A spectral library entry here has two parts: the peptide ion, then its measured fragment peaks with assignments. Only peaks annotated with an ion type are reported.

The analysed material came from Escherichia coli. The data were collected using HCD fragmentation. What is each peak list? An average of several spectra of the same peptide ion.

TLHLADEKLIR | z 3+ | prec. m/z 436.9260
<pre>
{102.0561, 12} = imm(E)
{110.0723, 96} = imm(H)
{157.1347, 26} = internal-LA-CO
{175.1203, 60} = y1
{185.1298, 12} = internal-LA
{187.1454, 100} = a2
{215.1406, 10} = b2
{256.6830, 8} = y4-NH3++
{265.1966, 10} = y4++
{288.2052, 37} = y2
{320.7129, 74} = y5-H2O++
{329.7177, 21} = y5++
{334.1895, 7} = b3-H2O
{352.2004, 32} = b3
{365.5514, 24} = y9+++
{387.2300, 6} = y6++
{401.2898, 85} = y3
{422.7507, 12} = y7++
{465.2851, 7} = b4
{479.2941, 18} = y8++
{529.3859, 13} = y4
{547.8232, 43} = y9++
{633.3437, 7} = b6-H2O
{651.3509, 16} = b6
{658.4293, 11} = y5
{773.4560, 11} = y6
{844.4938, 38} = y7
{957.5790, 16} = y8
</pre>
Estimated probability: 0.99

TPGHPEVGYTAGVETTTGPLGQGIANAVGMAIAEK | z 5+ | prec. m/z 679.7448
<pre>
{258.1444, 9} = y2-H2O
{276.1556, 9} = y2
{314.1714, 20} = internal-IAE
{325.1876, 10} = internal-GPLG
{347.1925, 22} = y3
{360.1936, 11} = y7++
{460.2763, 11} = y4
{511.2416, 14} = b10-H2O++
{531.3153, 14} = y5
{546.7594, 8} = b11-H2O++
{547.2609, 9} = b11-H2O++ isotope
{575.2705, 19} = b12-H2O++
{584.2745, 22} = b12++
{633.8112, 11} = b13++
{634.3091, 11} = b13++ isotope
{662.3555, 15} = y6
{698.3353, 14} = b14++
{718.3524, 10} = b7
{719.3765, 100} = y7
{775.3745, 12} = b8
{818.4472, 39} = y8
{889.4807, 15} = y9
{920.4286, 9} = b9-H2O
{938.4448, 17} = b9
{1003.5210, 21} = y10
{1039.4847, 10} = b10
{1074.5615, 26} = y11
{1167.5460, 24} = b12
{1244.6578, 12} = y13
</pre>
Estimated probability: 0.99

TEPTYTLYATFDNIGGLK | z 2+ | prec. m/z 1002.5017
<pre>
{147.1123, 6} = y1
{181.0965, 25} = internal-PT-H2O
{199.1071, 33} = internal-PT
{203.1019, 20} = a2
{231.0967, 21} = b2
{310.1394, 4} = b3-H2O
{317.2179, 6} = y3
{344.1600, 27} = internal-PTY-H2O
{362.1706, 17} = internal-PTY
{374.2397, 28} = y4
{411.1864, 7} = b4-H2O
{429.1975, 4} = b4
{463.2183, 29} = internal-PTYT
{487.3238, 10} = y5
{574.2501, 11} = b5-H2O
{576.3030, 15} = internal-PTYTL
{592.2610, 5} = b5
{601.3667, 25} = y6
{675.2969, 7} = b6-H2O
{693.3031, 4} = b6
{716.3934, 18} = y7
{739.3652, 10} = internal-PTYTLY
{806.3919, 4} = b7
{863.4614, 26} = y8
{878.4508, 9} = y16-H2O++
{887.4561, 10} = y16++
{964.5092, 53} = y9
{1017.5367, 4} = y10-H2O
{1035.5461, 77} = y10
{1180.5983, 5} = y11-H2O
{1198.6097, 100} = y11
{1311.6940, 38} = y12
{1412.7419, 45} = y13
{1575.8042, 18} = y14
{1676.8542, 7} = y15
{1773.9050, 10} = y16
</pre>
Estimated probability: 0.99